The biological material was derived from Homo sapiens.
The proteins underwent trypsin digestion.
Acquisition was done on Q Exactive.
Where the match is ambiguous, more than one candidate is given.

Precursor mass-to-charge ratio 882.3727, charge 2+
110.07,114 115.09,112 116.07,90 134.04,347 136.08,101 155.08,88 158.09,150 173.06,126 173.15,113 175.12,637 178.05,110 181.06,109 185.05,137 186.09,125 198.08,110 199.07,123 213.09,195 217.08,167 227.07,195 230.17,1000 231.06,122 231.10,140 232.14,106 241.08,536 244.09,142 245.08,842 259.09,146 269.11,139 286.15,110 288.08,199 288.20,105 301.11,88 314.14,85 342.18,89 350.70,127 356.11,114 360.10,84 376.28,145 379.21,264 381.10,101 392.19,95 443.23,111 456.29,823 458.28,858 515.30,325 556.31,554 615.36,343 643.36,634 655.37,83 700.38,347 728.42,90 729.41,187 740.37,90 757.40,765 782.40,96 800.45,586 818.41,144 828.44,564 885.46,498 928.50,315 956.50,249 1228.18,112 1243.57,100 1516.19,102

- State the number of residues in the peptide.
  The peptide has 15 residues.

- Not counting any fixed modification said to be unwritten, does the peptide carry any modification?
  Yes. To be listed: a TMT 6/10/11-plex tag on the N-terminus and succinylation on K1.

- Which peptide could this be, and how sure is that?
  {"(+229.16)-K(+100.02)GQGGAGAGDDEEED": 0.90}

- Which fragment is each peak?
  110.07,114 [unknown] 115.09,112 [unknown] 116.07,90 [unknown] 134.04,347 [y1] 136.08,101 [unknown] 155.08,88 [unknown] 158.09,150 [unknown] 173.06,126 [unknown] 173.15,113 [unknown] 175.12,637 [unknown] 178.05,110 [unknown] 181.06,109 [unknown] 185.05,137 [unknown] 186.09,125 [internal GGA] 198.08,110 [unknown] 199.07,123 [unknown] 213.09,195 [unknown] 217.08,167 [unknown] 227.07,195 [unknown] 230.17,1000 [tag ion] 231.06,122 [unknown] 231.10,140 [unknown] 232.14,106 [unknown] 241.08,536 [unknown] 244.09,142 [internal AGD] 245.08,842 [y2-18] 259.09,146 [unknown] 269.11,139 [unknown] 286.15,110 [unknown] 288.08,199 [internal GDD] 288.20,105 [unknown] 301.11,88 [internal GAGD] 314.14,85 [internal QGGA] 342.18,89 [unknown] 350.70,127 [unknown] 356.11,114 [unknown] 360.10,84 [internal DDE] 376.28,145 [unknown] 379.21,264 [unknown] 381.10,101 [unknown] 392.19,95 [unknown] 443.23,111 [b7^2] 456.29,823 [unknown] 458.28,858 [b1] 515.30,325 [b2] 556.31,554 [unknown] 615.36,343 [a3] 643.36,634 [b3] 655.37,83 [unknown] 700.38,347 [b4] 728.42,90 [unknown] 729.41,187 [a5] 740.37,90 [b5-17] 757.40,765 [b5] 782.40,96 [unknown] 800.45,586 [a6] 818.41,144 [unknown] 828.44,564 [b6] 885.46,498 [b7] 928.50,315 [a8] 956.50,249 [b8] 1228.18,112 [unknown] 1243.57,100 [b11] 1516.19,102 [unknown]

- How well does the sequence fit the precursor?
  From the calculated m/z, 882.3739, an error of -1.4 ppm follows.

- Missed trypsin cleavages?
  No site was missed.